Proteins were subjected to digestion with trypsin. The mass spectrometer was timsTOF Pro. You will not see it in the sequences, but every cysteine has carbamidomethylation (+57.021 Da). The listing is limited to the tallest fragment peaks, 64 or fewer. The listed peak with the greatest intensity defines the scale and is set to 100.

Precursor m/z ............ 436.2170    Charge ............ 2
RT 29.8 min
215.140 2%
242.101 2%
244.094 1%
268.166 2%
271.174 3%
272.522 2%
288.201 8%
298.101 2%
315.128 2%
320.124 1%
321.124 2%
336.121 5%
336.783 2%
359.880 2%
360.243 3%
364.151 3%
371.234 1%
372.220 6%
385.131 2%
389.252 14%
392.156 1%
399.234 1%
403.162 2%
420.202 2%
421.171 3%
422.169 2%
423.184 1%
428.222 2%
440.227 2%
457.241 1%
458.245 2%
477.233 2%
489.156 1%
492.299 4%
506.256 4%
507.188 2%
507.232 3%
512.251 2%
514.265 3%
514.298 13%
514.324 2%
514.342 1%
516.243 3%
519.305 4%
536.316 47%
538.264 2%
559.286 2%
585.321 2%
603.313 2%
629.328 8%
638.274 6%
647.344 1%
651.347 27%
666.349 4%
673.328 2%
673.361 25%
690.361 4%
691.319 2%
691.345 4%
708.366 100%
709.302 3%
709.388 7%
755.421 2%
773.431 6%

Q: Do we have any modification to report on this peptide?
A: No, nothing to report.

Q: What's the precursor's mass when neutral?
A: 870.419 Da, where the mass equals 2 times (m/z − 1.00728).

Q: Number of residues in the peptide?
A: 7 residues in total.

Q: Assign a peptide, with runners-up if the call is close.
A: YGDFTLR
Match probability: 0.99

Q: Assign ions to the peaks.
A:
215.140,int. TL
271.174,y2-NH3
288.201,y2
320.124,int. GDF
336.121,b3
364.151,int. DFT
371.234,y3-H2O
372.220,y3-NH3
389.252,y3
421.171,int. GDFT
477.233,int. DFTL
536.316,y4
651.347,y5
690.361,y6-H2O
691.345,y6-NH3
708.366,y6

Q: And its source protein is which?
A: YceI-family periplasmic protein (CCNA_03503, A0A0H3CBR8), residues 144 to 150.